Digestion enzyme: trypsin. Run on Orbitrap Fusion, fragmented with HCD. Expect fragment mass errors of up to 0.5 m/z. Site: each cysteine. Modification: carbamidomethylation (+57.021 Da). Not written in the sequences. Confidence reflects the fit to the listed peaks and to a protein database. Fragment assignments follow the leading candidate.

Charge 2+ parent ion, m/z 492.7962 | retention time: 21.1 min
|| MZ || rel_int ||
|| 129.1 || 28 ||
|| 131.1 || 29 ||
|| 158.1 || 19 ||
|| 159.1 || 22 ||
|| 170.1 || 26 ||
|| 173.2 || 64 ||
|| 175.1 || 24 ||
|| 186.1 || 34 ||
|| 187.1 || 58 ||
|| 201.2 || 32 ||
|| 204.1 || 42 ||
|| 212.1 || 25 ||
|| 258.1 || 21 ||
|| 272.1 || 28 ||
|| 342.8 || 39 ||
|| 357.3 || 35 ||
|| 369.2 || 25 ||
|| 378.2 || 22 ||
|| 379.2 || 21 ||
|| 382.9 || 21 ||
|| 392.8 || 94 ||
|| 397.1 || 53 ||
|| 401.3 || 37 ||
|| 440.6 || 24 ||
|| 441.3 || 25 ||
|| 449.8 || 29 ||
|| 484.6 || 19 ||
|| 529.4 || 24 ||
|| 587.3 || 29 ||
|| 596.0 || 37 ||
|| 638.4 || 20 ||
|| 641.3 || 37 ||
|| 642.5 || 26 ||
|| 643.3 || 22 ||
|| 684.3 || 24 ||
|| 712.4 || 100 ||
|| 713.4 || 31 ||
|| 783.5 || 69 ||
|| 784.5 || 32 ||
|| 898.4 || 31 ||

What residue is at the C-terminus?
R, that is, arginine.

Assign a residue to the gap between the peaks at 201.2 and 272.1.
The match is alanine (A): gap 70.9, residue mass 71.0.

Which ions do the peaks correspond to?
m/z 158.1: y1-NH3
m/z 173.2: a2
m/z 175.1: y1
m/z 201.2: b2
m/z 272.1: b3
m/z 357.3: y6^2
m/z 392.8: y7^2
m/z 401.3: y3
m/z 529.4: y4
m/z 784.5: y7

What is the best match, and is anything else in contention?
{"SLAALKPER": "99%"}

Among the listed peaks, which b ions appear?
b2 and b3.